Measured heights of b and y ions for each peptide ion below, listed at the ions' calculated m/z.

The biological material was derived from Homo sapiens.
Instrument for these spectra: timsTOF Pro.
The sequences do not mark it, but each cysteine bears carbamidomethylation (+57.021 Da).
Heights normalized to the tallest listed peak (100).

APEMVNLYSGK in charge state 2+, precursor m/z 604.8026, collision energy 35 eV
1040.508 : 38 [y9]
911.466 : 43 [y8]
780.425 : 53 [y7]
755.376 : 28 [b7]
681.357 : 72 [y6]
567.314 : 69 [y5]
454.230 : 70 [y4]
298.140 : 100 [b3]

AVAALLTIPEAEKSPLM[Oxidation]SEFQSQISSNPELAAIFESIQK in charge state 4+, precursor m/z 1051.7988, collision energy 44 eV
1345.736 : 58 [y12]
1307.757 : 74 [b13]
1119.076 : 48 [y20++]
1006.557 : 10 [y9]
935.520 : 78 [y8]
864.483 : 16 [y7]
753.487 : 59 [b8]
751.398 : 61 [y6]
673.372 : 72 [y12++]
640.403 : 40 [b7]
604.330 : 29 [y5]
539.355 : 79 [b6]
475.287 : 92 [y4]
426.271 : 100 [b5]
313.187 : 81 [b4]

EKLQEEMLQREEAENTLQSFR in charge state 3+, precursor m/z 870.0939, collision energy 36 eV
1176.068 : 70 [y19++]
1119.526 : 44 [y18++]
1100.531 : 27 [b18++]
1065.532 : 33 [y9]
1055.497 : 69 [y17++]
994.495 : 31 [y8]
990.976 : 100 [y16++]
865.453 : 71 [y7]
860.934 : 59 [y14++]
807.893 : 62 [b13++]
772.375 : 62 [b12++]
751.410 : 25 [y6]
628.330 : 31 [b5]
376.208 : 42 [y6++]
371.229 : 41 [b3]